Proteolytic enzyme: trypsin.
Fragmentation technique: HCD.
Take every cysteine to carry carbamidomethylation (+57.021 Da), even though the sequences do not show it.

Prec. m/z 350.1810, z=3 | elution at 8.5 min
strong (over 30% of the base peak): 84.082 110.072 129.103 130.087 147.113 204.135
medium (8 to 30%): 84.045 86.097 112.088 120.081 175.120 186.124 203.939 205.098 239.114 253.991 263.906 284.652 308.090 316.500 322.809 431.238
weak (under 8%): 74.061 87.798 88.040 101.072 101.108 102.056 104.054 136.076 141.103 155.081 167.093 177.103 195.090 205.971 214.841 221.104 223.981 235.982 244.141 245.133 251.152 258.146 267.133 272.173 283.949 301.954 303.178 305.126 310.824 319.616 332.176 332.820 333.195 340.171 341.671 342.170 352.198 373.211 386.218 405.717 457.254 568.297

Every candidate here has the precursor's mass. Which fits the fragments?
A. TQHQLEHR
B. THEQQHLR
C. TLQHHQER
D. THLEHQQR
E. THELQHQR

D, sequence THLEHQQR. Matched b and y ions per candidate: 1 for A, 3 for B, 1 for C, 8 for D and 6 for E.

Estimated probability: 0.99
Identified fragments:
74.061 → a1
84.045 → E-18 immonium
86.097 → L/I immonium
101.072 → Q immonium
102.056 → E immonium
110.072 → H immonium
112.088 → R-17 immonium
175.120 → y1
221.104 → b2-18
239.114 → b2
284.652 → y4^2
303.178 → y2
316.500 → y7^3
340.171 → y5-18^2
352.198 → b3
405.717 → y6^2
431.238 → y3
568.297 → y4